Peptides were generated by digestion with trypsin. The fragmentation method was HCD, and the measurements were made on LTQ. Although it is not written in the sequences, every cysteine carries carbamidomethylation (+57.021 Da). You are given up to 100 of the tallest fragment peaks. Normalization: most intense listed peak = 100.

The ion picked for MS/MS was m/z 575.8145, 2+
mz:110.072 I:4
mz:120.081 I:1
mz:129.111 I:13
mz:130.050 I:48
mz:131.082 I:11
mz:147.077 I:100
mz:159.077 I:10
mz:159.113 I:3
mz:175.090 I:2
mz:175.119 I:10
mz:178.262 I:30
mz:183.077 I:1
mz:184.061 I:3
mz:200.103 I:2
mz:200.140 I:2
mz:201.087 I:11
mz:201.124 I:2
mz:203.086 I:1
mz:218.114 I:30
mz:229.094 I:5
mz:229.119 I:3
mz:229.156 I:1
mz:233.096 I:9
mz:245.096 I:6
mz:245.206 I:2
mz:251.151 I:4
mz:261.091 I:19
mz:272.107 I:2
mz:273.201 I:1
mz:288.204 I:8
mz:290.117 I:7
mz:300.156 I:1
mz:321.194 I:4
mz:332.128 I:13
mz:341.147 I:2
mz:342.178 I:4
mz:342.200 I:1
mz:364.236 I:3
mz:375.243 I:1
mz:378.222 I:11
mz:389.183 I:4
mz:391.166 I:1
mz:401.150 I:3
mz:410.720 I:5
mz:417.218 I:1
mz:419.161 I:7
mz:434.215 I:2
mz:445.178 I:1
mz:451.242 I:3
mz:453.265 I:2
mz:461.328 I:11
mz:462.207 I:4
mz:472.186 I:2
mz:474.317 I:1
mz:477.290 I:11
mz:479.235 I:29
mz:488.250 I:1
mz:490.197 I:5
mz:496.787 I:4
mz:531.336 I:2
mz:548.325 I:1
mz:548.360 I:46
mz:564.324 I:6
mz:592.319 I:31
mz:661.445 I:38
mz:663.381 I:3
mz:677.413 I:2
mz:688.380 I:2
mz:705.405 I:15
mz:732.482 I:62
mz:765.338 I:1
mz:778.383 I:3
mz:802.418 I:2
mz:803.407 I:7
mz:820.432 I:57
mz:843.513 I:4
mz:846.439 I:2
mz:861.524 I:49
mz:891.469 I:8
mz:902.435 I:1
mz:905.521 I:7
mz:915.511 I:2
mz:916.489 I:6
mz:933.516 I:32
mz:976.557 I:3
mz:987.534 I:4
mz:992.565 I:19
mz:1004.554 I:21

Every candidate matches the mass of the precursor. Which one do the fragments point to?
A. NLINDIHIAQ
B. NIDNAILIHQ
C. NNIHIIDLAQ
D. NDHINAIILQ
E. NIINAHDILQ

Best fit: C

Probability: 0.99
Annotated peaks:
147.077,y1
820.432,b7
130.050,y1-NH3
933.516,b8
592.319,b5
218.114,y2
479.235,b4
1004.554,b9
705.405,b6
201.087,y2-NH3
905.521,a8
803.407,b7-NH3
916.489,b8-NH3
564.324,a5
229.094,b2
410.720,b7++
251.151,int IH
987.534,b9-NH3
342.178,b3
110.072,Imm-H
462.207,b4-NH3
451.242,a4
229.119,int ID
364.236,int IHI
976.557,a9
201.124,int ID-CO
677.413,a6
200.103,y2-H2O
688.380,b6-NH3
802.418,b7-H2O
915.511,b8-H2O
342.200,int IID
300.156,int DLA